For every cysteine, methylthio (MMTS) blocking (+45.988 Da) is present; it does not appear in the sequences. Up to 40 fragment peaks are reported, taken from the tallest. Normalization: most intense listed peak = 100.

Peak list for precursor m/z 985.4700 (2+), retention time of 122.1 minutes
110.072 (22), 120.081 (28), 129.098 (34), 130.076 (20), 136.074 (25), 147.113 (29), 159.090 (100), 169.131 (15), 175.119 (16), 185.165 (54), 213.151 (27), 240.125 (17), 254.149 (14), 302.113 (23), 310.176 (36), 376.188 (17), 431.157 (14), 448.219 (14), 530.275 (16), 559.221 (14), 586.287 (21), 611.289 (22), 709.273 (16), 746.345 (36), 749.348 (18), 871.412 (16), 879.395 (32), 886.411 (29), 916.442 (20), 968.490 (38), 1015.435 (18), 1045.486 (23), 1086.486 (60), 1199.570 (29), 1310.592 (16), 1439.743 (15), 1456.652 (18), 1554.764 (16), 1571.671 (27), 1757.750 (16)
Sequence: IVWDEQIAEHYFEYK
ID confidence: secure
Also possible: n/a
Mods: none
Error: -0.2 ppm
Matched intensity: 62%
Backbone bonds with an ion: 11 of 14
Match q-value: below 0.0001
From protein: Chitinase domain-containing protein 1 (CHID1, A0A8V0ZRT1)
Residues: 332-346
Organism: Gallus gallus
Neutral mass: 1968.925 Da
Fragment matches: {"imm H": 110.072, "imm F": 120.081, "imm Y": 136.074, "y1": 147.113, "imm W": 159.090, "a2": 185.165, "int WD": 302.113, "y2": 310.176, "int WDE": 431.157, "y4": 586.287, "b10^2+": 611.289, "y5": 749.348, "y13^2+": 879.395, "y6": 886.411, "y7": 1015.435, "y8": 1086.486, "y9": 1199.570, "y10-17": 1310.592, "y11": 1456.652, "y12": 1571.671, "y13": 1757.750}

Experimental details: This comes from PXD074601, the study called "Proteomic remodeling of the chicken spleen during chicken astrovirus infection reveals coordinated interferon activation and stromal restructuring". Sample: Gallus gallus. Sample details: strain: specific-pathogen-free White Leghorn; material: spleen; time: 4 days post-infection. enzyme=trypsin. The experiment used Q Exactive as its mass spectrometer.